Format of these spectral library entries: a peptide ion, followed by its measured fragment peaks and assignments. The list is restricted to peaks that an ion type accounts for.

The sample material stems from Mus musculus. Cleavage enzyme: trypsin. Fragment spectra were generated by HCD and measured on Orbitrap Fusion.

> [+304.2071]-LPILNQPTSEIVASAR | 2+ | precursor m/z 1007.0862
<pre>
418.3004/100 <b1>
1595.8783/88 <y15>
390.3051/39 <a1>
1030.5552/37 <y10>
305.2155/28 <tag ion>
1385.7423/22 <y13>
1272.6621/20 <y12>
183.1494/15 <internal PI-CO>
628.4363/14 <b3>
211.1446/13 <internal PI>
1158.6079/11 <y11>
983.6243/10 <b6>
515.3528/8 <b2>
741.5201/8 <b4>
226.1189/7 <internal QP>
175.1192/6 <y1>
798.4390/6 <y15 2+>
600.4427/6 <a3>
855.5651/6 <b5>
1141.5834/5 <y11-NH3>
503.2941/4 <y5>
</pre>
Conf.: 99%

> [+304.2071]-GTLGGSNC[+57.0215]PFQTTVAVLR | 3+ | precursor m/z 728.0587
<pre>
1132.6594/100 <y10 13C>
1131.6566/92 <y10>
759.4739/48 <y7>
887.5345/47 <y8>
576.3704/46 <b3>
463.2858/35 <b2>
891.4933/33 <b7>
633.3922/33 <b4>
690.4141/31 <b5>
658.4282/30 <y6>
777.4470/29 <b6>
175.1194/28 <y1>
1051.5187/26 <b8>
217.1339/25 <internal PF-CO>
458.3106/23 <y4>
1034.6028/20 <y9>
305.2153/20 <tag ion>
870.5095/17 <y8-NH3>
1023.5274/16 <a8>
245.1292/16 <internal PF>
288.2037/14 <y2>
120.0811/14 <imm(F)>
373.1879/13 <internal PFQ>
1114.6388/12 <y10-NH3>
202.0827/11 <internal SN>
557.3781/11 <y5>
869.5214/9 <y8-H2O>
387.2723/9 <y3>
749.4512/9 <a6>
435.2638/8 <y8-H2O 2+>
548.3762/8 <a3>
</pre>
Conf.: 99%

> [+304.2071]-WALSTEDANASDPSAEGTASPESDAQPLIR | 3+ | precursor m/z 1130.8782
<pre>
1125.5920/100 <y10>
1212.6245/62 <y11>
498.3412/56 <y4>
305.2157/45 <tag ion>
675.4183/39 <b3>
1107.5687/36 <b7>
697.4367/35 <y6>
1283.6625/33 <y12>
1441.7260/27 <y14>
1565.7423/27 <b12>
175.1193/25 <y1>
762.4539/19 <b4>
1178.5886/19 <b8>
491.2961/16 <b1>
562.3330/16 <b2>
1363.6862/16 <b10>
899.4860/15 <y8>
992.5395/15 <b6>
1292.6434/15 <b9>
563.2986/12 <y10 2+>
845.4850/12 <b5-H2O>
</pre>
Conf.: 99%

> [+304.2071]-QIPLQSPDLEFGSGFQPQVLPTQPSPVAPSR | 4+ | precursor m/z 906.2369
<pre>
1136.6064/100 <y11>
546.3584/94 <b2>
810.4469/60 <y8>
433.2742/43 <b1>
971.5855/36 <b6>
884.5539/29 <b5>
226.1187/27 <internal QP>
756.4952/24 <b4>
325.1875/21 <internal PQV>
1249.6898/19 <y12>
1573.8704/16 <y15>
213.0870/15 <internal PD>
339.2032/12 <internal PLQ>
120.0810/12 <imm(F)>
359.2042/12 <y3>
326.1708/12 <internal PDL>
626.3623/11 <y6>
430.2415/8 <y4>
300.1194/8 <internal SPD>
1039.5502/8 <y10>
518.3638/8 <a2>
953.5736/8 <b6-H2O>
455.2139/8 <internal PDLE>
1118.5968/8 <y11-H2O>
1183.6633/7 <b8>
327.1678/7 <internal PTQ>
101.0710/7 <imm(Q)>
309.1555/7 <internal PTQ-H2O>
713.3968/6 <y7>
438.2723/6 <internal PQVL>
938.5054/5 <y9>
856.5566/5 <a5>
230.1137/5 <internal TQ>
728.5032/5 <a4>
211.1441/5 <internal IP>
185.0922/5 <internal SP>
292.1293/5 <internal FGS>
183.1496/4 <internal IP-CO>
305.2148/4 <tag ion>
</pre>
Conf.: 99%